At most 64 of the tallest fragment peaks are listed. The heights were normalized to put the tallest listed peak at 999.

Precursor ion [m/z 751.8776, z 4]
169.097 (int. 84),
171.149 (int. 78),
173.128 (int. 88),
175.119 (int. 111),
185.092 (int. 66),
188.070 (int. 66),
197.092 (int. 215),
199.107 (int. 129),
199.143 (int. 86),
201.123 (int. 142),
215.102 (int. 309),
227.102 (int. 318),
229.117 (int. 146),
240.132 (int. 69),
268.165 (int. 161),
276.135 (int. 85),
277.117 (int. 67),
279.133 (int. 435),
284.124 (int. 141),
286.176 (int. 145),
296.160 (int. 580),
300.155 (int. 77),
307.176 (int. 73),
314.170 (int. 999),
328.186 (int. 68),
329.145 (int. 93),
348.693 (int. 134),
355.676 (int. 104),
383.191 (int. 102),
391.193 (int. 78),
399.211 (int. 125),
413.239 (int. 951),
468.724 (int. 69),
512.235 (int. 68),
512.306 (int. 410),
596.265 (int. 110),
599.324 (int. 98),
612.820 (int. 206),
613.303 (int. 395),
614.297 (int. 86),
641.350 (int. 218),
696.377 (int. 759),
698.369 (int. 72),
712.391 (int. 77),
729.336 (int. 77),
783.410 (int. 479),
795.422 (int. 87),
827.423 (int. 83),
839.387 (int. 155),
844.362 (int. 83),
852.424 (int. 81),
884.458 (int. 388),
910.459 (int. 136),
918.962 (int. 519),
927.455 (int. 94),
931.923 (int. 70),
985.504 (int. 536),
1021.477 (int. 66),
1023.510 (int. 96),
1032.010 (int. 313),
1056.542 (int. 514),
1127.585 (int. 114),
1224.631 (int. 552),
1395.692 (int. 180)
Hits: {"(+42.01)-ATVVVEATEPEPSGSIGNPAATTSPSLSHR": 0.99}
Calculated mass: 3003.4785 Da
Precursor error: +0.9 ppm
Share of listed intensity explained: 77%
Bonds covered: 19 of 29
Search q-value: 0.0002
Order not fixed by the main ion series: A1-T2, T8-E9, P10-E11, P12-I16, G17-N18, S26-L27, S28-H29
Matched peaks: 169.097 = int. PA, 171.149 = int. VV-CO, 173.128 = int. TV-CO, 175.119 = y1, 185.092 = int. PS, 197.092 = b2-H2O, 199.107 = int. EP-CO, 199.143 = int. VV, 201.123 = int. TV, 215.102 = b2, 227.102 = int. EP, 229.117 = int. VE, 240.132 = int. PAA, 286.176 = a3, 296.160 = b3-H2O, 300.155 = int. VEA, 314.170 = b3, 328.186 = int. VVE, 329.145 = int. PSGS, 348.693 = y6^2, 399.211 = y3, 413.239 = b4, 512.306 = b5, 599.324 = y5, 612.820 = y12^2, 641.350 = b6, 696.377 = y6, 712.391 = b7, 783.410 = y7, 795.422 = b8-H2O, 884.458 = y8, 918.962 = y19^2, 985.504 = y9, 1032.010 = y21^2, 1056.542 = y10, 1127.585 = y11, 1224.631 = y12, 1395.692 = y14

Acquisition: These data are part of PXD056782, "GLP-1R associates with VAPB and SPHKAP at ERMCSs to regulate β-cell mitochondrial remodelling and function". Organism: Rattus norvegicus. Digestion: trypsin. The measurements used Q Exactive as the mass spectrometer and HCD for fragmentation.